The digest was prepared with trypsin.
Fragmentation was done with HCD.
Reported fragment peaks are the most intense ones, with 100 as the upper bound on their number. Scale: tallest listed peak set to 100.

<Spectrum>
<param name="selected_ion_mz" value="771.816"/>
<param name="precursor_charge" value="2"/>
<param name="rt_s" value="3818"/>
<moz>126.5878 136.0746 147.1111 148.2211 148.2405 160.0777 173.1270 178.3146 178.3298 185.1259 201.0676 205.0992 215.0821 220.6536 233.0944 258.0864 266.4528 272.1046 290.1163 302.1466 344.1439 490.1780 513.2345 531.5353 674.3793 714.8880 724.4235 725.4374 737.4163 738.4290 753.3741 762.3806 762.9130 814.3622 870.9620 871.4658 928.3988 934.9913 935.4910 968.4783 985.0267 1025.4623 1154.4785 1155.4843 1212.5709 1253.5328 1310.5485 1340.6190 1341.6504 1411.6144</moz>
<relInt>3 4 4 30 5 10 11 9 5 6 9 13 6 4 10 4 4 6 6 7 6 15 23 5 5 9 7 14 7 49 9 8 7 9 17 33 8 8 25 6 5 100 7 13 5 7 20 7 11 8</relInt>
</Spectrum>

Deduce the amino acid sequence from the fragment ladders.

From precursor m/z 771.816 and charge 2+, the neutral mass comes to 1541.617 Da.

y ions: C-terminus first, starting mass water plus a proton (19.018):
y1 205.0992: +186.0814 = W
y2 302.1466: +97.0474 = P
y 814.3622: +512.2156 = a gap of unknown composition
y 928.3988: +114.0366 = N
y 1025.4623: +97.0635 = P
y 1253.5328: +228.0705 = C(+125.05)
y 1310.5485: +57.0157 = G
y 1411.6144: +101.0659 = T
End of the y ladder to MH+: 131.01 = M

Reading from the N-terminal end, the b series starts at a proton (1.007):
b2 233.0944: +232.0871 = maybe M + T; order not shown
b3 290.1163: +57.0219 = G

So far the sequence reads MTGC(+125.05)PN[512.2156]PW, with masses in place of the unread parts.

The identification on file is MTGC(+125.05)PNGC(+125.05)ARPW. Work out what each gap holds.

Gap 512.2156 -> GC(+125.05)AR (512.217)
Peptide mass: 1541.621 Da (calculated).

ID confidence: firm
Peaks accounted for: 205.0992 y1, 302.1466 y2, 814.3622 y6, 928.3988 y7, 1025.4623 y8, 513.2345 y8(2+), 1253.5328 y9, 1310.5485 y10, 1411.6144 y11, 233.0944 b2, 290.1163 b3, 215.0821 b2-H2O, 272.1046 b3-H2O